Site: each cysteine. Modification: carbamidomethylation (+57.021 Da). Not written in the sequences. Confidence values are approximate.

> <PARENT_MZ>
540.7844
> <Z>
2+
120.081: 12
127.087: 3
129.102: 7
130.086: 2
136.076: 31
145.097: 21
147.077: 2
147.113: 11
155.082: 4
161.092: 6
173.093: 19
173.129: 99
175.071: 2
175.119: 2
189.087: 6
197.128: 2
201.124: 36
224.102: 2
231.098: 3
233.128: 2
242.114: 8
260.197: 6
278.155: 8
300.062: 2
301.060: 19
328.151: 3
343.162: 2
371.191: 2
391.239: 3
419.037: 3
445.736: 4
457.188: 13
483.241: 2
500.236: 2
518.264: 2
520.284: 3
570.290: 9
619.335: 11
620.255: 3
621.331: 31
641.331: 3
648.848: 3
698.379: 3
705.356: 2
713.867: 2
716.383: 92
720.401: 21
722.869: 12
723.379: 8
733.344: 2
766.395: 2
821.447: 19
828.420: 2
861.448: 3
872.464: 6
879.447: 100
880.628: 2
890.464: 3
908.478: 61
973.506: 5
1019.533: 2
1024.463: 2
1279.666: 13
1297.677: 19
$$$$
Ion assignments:
| m/z | ion |
|---|---|
| 147.113 | y1 +K |
| 278.155 | y2 +M |
| 391.239 | y3 +I |
| 520.284 | y4 +E |
| 621.331 | y5 +T |
| 720.401 | y6 +V |
| 821.447 | y7 +T |
| 908.478 | y8 +S |
| 173.093 | b2 +AT |
| 129.102 | y1-H2O |
| 130.086 | y1-NH3 |
| 890.464 | y8-H2O |
| 445.736 | y8-H2O(2+) |
| 155.082 | b2-H2O |
| 242.114 | b3-H2O |
| 343.162 | b4-H2O |
| 145.097 | a2 |
Suggested sequence: ATSTVTEIMK - 0.99
PTMs: none | Theoretical neutral mass: 1079.5533 Da | Bond coverage: 8 of 9 | Observed mass: 1079.554 Da

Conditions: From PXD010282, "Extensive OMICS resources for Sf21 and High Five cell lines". Species listed for the study: Spodoptera frugiperda and Trichoplusia ni. Sample details: strain: High Five; material: cells; extract: tryptic peptides, high pH reversed-phase prefractionated; method: MaxQuant Andromeda peak list, HCD FTMS. Digestion protease: trypsin. Fragment m/z values are singly charged equivalents where a charge could be assigned, and as recorded otherwise.